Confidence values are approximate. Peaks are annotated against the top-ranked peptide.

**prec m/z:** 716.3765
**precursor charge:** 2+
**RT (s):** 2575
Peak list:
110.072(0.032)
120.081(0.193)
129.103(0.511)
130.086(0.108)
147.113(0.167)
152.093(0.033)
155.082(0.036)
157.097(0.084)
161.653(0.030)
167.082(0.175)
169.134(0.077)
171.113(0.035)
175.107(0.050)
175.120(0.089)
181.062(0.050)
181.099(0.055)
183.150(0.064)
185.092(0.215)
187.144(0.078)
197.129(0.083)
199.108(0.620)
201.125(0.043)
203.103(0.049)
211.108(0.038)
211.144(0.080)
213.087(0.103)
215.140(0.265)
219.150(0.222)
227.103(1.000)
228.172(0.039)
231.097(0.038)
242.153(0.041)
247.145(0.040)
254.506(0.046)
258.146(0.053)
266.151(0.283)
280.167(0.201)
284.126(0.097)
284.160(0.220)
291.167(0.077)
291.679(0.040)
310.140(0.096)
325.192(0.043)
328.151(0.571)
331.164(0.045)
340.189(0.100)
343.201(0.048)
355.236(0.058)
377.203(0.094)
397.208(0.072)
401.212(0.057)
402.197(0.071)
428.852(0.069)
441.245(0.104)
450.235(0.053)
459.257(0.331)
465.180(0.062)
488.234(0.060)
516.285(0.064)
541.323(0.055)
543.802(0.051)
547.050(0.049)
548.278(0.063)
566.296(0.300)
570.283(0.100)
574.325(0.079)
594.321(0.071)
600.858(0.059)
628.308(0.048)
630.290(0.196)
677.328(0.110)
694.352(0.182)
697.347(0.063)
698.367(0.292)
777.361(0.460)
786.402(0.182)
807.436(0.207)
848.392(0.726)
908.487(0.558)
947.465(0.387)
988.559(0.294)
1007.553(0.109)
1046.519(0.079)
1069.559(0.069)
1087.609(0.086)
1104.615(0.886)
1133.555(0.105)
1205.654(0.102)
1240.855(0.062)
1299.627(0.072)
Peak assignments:
147.113 → y1 +K
291.167 → y3 +GS
566.296 → y5 +FQ
694.352 → y6 +Q
807.436 → y7 +L
908.487 → y8 +T
1007.553 → y9 +V
1104.615 → y10 +P
1205.654 → y11 +T
227.103 → b2 +PE
328.151 → b3 +T
129.103 → y1-H2O
130.086 → y1-NH3
401.212 → y4-H2O
402.197 → y4-NH3
548.278 → y5-H2O
677.328 → y6-NH3
543.802 → y10-H2O 2+
594.321 → y11-H2O 2+
310.140 → b3-H2O
199.108 → a2
169.134 → int PV-CO
187.144 → int TL-CO
197.129 → int PV
201.125 → int VT
203.103 → int ET-CO
213.087 → int ET-H2O
215.140 → int TL
231.097 → int ET
242.153 → int LQ
343.201 → int TLQ
120.081 → Imm-F
Top hit: PETPVTLQFQGSK (0.99)
Mods: none | Formula: C64H102N16O21 | Precursor mass error: -1.5 ppm | Matched intensity: 50% | Protein: E1A-binding protein p400 (EP400, Q96L91) | Position in protein: 1622-1634 | Species: Homo sapiens | Stretches of unproven order: P1-E2, F9-Q10, G11-S12

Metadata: Sample source (organism): Homo sapiens. Fragmented using HCD.